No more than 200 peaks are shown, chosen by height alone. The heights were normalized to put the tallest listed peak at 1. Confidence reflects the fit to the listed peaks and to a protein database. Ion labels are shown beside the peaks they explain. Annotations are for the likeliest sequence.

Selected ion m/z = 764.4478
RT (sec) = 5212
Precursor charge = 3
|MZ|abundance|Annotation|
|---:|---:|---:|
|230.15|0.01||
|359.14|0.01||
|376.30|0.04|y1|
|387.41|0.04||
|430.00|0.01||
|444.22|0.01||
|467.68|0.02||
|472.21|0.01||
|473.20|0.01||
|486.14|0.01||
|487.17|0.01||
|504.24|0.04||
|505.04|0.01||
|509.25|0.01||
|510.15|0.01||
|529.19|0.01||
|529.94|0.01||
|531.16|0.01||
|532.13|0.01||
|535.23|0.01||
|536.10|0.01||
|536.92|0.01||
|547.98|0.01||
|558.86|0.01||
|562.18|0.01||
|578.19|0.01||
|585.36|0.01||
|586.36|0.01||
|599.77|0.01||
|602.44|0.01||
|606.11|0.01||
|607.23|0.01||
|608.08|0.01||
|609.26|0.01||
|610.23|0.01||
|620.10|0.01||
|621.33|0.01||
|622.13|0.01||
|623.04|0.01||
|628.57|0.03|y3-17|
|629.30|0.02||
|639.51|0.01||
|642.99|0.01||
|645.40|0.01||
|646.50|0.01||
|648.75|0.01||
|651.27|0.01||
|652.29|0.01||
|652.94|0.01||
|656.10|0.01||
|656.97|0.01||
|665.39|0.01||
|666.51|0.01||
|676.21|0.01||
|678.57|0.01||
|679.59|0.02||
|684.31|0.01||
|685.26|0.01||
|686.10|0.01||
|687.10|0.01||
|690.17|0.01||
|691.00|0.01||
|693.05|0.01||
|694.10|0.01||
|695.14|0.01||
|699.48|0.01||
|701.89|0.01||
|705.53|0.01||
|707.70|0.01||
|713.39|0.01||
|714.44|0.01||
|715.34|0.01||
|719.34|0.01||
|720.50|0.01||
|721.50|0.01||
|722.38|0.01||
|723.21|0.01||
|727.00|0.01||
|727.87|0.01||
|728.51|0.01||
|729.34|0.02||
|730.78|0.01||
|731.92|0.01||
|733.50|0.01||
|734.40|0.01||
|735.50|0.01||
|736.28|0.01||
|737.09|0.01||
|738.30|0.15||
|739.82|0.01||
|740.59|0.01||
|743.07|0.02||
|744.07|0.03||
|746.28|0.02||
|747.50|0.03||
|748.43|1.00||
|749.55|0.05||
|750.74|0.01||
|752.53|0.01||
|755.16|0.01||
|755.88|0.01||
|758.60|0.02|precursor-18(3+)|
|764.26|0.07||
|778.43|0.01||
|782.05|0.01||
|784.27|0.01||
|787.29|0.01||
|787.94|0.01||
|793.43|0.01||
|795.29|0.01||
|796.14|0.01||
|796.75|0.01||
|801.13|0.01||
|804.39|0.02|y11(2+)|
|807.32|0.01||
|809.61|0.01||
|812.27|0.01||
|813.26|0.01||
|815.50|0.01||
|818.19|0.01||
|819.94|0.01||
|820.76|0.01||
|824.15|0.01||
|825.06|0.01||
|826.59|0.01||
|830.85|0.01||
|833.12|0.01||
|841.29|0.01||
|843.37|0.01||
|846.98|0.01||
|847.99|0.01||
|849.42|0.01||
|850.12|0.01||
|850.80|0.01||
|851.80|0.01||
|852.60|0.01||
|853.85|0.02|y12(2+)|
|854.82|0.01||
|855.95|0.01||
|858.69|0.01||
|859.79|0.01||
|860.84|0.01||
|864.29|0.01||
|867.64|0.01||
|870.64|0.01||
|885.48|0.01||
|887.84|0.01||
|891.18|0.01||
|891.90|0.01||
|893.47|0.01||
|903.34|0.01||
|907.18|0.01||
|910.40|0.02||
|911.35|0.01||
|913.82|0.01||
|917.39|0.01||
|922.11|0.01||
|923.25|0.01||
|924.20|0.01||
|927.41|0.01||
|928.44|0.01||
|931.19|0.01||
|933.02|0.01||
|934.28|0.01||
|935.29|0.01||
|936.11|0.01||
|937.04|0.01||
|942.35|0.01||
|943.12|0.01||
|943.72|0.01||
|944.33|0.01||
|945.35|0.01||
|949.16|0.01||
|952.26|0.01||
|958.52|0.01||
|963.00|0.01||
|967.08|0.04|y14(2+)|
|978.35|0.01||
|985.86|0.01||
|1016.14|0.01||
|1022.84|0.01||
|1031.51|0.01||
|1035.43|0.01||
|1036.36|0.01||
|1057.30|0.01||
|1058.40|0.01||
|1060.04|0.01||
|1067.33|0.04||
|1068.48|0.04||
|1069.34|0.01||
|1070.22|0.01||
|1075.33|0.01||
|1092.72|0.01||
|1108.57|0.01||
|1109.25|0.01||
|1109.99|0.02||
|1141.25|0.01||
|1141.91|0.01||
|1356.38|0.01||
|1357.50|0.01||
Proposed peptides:
* [TMT6plex]-ELLVQVC[Carbamidomethyl]QFSNVLRK[TMT6plex] [fairly high, 90%]
Mods: a TMT 6/10/11-plex tag on the N-terminus, carbamidomethylation on C7 and a TMT 6/10/11-plex tag on K15; Molecular formula: C97[13C]8H177N25[15N]2O27S; Error: -0.9 ppm; Intensity explained: 6%; Cleavages seen: 4 of 14; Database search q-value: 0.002

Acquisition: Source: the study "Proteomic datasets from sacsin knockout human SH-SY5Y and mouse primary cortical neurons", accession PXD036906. Organism of origin: Mus musculus. Protease used: trypsin. Fragmentation technique: CID. MS2 resolution: low (0.5 m/z tolerance).